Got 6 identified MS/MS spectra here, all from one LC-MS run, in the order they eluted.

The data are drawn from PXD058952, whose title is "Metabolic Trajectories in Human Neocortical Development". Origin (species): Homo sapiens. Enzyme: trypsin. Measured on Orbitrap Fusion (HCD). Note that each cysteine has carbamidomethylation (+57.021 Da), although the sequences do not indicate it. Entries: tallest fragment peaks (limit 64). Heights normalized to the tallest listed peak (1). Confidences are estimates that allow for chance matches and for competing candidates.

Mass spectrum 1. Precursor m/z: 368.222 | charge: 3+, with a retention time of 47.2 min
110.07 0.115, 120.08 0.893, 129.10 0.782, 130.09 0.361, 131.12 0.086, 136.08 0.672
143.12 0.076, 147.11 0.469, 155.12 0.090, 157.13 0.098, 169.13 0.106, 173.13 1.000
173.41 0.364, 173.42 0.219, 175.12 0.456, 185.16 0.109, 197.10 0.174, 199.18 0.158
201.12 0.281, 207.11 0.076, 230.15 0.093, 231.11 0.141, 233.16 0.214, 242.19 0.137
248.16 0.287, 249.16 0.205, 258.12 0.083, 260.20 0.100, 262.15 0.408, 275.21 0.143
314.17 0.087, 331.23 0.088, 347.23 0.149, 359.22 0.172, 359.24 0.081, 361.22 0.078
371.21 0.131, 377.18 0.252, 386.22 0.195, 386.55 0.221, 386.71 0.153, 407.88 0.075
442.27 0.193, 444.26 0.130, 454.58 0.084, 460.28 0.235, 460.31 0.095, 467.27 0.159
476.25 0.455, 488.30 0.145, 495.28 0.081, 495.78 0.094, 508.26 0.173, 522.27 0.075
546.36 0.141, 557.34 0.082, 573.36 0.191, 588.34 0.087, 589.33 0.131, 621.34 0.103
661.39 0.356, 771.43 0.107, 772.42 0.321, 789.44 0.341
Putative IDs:
  LSLQDGTLKK (0.99)
Mods: none; Elemental formula: C48H87N13O16; Observed mass: 1101.644 Da
Fragment matches: 173.13 [a2] | 129.10 [y1-H2O] | 147.11 [y1] | 130.09 [y1-NH3] | 661.39 [y6] | 789.44 [y7] | 772.42 [y7-NH3] | 201.12 [b2] | 386.22 [y7-H2O^2] | 442.27 [b4] | 386.71 [y7-NH3^2] | 275.21 [y2] | 546.36 [y5] | 771.43 [y7-H2O] | 495.78 [y9^2 isotope] | 495.28 [y9^2]

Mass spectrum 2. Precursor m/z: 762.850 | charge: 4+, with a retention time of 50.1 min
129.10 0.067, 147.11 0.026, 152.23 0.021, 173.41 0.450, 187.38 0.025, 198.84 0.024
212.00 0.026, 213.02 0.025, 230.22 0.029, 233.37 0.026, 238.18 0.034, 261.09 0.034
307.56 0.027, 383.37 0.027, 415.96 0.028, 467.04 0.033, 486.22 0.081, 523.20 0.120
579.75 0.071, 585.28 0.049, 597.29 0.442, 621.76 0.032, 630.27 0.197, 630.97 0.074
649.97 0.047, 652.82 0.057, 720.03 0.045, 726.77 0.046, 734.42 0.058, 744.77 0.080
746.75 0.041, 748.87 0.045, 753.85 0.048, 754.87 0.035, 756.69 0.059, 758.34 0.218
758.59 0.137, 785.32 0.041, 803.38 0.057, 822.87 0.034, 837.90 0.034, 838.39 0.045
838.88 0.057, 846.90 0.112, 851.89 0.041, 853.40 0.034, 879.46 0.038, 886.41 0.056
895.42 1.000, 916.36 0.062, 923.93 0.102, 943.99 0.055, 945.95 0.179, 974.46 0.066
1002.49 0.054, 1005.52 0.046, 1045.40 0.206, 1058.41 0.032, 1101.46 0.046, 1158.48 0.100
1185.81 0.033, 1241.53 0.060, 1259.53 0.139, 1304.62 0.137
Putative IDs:
  MEFHDQQELTPSTAEPSDQKEKESEK (0.90)
Mods: none; Elemental formula: C127H198N34O51S; Observed mass: 3047.371 Da
Fragment matches: 895.42 [y16^2] | 597.29 [y16^3] | 758.34 [p-H2O^4] | 1045.40 [b8] | 630.27 [b10^2] | 945.95 [y17^2] | 1259.53 [b10] | 758.59 [p-NH3^4] | 1304.62 [y11] | 523.20 [b8^2] | 846.90 [y15^2] | 1158.48 [b9] | 486.22 [int PSTAE] | 630.97 [y17^3] | 579.75 [b9^2] | 129.10 [y1-H2O] | 916.36 [b7] | 1241.53 [b10-H2O] | 803.38 [y14^2] | 652.82 [y11^2] | 886.41 [y16-H2O^2] | 1002.49 [y18^2] | 1005.52 [y8] | 838.39 [y15-H2O^2 isotope] | 261.09 [b2] | 837.90 [y15-H2O^2] | 147.11 [y1]

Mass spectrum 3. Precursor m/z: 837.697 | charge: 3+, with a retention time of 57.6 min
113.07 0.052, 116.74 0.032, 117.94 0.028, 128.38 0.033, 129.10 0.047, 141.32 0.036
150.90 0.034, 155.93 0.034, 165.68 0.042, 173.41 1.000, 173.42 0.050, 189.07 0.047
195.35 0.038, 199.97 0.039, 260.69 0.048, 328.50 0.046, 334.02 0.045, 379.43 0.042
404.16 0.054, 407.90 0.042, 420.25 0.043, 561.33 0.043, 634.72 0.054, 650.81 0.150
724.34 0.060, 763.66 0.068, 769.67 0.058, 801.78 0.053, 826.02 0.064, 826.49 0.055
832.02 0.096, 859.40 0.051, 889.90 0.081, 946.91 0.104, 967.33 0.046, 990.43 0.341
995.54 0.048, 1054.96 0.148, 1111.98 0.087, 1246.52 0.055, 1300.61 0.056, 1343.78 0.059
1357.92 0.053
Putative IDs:
  GMTNQSDTDNFPDSKDSPGDVQR (0.90)
Mods: none; Elemental formula: C100H155N31O43S; Observed mass: 2510.069 Da
Fragment matches: 990.43 [y18^2] | 650.81 [y12^2] | 946.91 [y17^2] | 832.02 [p-NH3^3] | 724.34 [y13^2] | 1300.61 [y12] | 404.16 [b4] | 189.07 [b2]

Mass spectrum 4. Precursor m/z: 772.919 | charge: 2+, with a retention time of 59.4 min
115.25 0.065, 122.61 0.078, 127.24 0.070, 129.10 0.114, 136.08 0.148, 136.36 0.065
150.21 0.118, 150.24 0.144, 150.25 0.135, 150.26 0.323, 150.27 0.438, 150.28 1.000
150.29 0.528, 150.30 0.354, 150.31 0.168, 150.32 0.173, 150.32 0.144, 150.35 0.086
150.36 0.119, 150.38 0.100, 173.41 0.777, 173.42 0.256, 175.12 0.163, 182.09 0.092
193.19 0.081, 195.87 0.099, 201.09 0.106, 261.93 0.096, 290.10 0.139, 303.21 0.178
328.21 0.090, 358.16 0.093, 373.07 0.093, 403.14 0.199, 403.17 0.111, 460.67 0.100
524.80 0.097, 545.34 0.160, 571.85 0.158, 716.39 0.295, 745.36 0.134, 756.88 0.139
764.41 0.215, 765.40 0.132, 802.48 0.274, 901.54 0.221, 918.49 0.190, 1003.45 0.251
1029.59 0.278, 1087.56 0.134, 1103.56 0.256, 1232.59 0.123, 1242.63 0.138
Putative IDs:
  (ac)-ASSDIQVKELEKR (0.99)
Mods: acetylation on the N-terminus; Elemental formula: C65H113N19O24; Observed mass: 1543.823 Da
Fragment matches: 716.39 [y12^2] | 1029.59 [y8] | 802.48 [y6] | 901.54 [y7] | 764.41 [p-NH3^2] | 403.14 [b4] | 303.21 [y2] | 175.12 [y1] | 545.34 [y4] | 571.85 [y9^2] | 290.10 [int SSD] | 1242.63 [b11] | 201.09 [b2]

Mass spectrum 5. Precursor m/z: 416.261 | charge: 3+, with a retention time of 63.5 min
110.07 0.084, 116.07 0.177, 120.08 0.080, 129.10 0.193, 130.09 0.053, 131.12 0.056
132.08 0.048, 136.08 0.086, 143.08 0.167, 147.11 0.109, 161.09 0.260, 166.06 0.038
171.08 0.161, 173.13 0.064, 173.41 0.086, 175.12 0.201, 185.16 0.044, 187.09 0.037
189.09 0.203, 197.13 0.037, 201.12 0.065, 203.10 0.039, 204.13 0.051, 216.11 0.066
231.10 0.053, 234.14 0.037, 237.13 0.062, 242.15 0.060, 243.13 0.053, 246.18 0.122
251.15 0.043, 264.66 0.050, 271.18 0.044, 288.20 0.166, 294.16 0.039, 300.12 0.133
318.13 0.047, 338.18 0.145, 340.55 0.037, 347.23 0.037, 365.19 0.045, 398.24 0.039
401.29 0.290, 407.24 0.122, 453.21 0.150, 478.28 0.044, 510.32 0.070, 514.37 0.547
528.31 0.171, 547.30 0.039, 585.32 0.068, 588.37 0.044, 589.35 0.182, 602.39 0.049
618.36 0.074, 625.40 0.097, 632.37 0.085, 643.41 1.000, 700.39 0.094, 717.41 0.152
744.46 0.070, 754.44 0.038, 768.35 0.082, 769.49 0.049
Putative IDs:
  AGVHIKLPNLGK (0.90)
Mods: none; Elemental formula: C57H99N17O14; Observed mass: 1245.761 Da
Fragment matches: 129.10 [y1-H2O] | 528.31 [y5] | 147.11 [y1] | 110.07 [Imm-H] | 510.32 [y9^2] | 130.09 [y1-NH3] | 204.13 [y2] | 264.66 [y5^2] | 769.49 [y7] | 365.19 [b4] | 478.28 [b5] | 588.37 [y11^2] | 340.55 [y9^3]

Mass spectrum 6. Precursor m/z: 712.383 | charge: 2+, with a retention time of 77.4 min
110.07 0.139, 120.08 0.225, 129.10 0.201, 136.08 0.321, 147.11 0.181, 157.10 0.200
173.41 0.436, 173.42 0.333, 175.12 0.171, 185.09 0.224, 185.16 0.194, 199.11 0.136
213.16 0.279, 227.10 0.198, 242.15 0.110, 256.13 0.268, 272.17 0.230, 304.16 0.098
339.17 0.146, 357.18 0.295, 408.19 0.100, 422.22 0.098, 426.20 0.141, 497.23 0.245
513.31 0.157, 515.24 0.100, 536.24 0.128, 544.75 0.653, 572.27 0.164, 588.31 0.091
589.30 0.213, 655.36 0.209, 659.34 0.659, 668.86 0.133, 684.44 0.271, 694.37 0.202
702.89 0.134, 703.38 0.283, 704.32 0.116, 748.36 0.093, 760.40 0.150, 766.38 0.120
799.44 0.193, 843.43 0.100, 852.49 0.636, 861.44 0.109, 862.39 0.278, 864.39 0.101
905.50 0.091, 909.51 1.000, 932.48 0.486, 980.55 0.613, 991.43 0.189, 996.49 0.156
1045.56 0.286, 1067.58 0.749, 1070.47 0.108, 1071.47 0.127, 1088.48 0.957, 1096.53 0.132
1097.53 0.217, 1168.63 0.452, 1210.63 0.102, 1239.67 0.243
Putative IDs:
  SPATSAGPELAGLPR (0.99)
Mods: none; Elemental formula: C61H102N18O21; Observed mass: 1422.751 Da
Fragment matches: 909.51 [y9] | 1067.58 [y11] | 852.49 [y8] | 980.55 [y10] | 1168.63 [y12] | 357.18 [b4] | 703.38 [p-H2O^2] | 256.13 [b3] | 497.23 [b6-H2O] | 1239.67 [y13] | 272.17 [y2] | 185.09 [b2] | 157.10 [a2] | 175.12 [y1] | 572.27 [b7] | 513.31 [y5] | 339.17 [b4-H2O] | 426.20 [b5-H2O] | 668.86 [y14^2] | 242.15 [int LAG] | 515.24 [b6]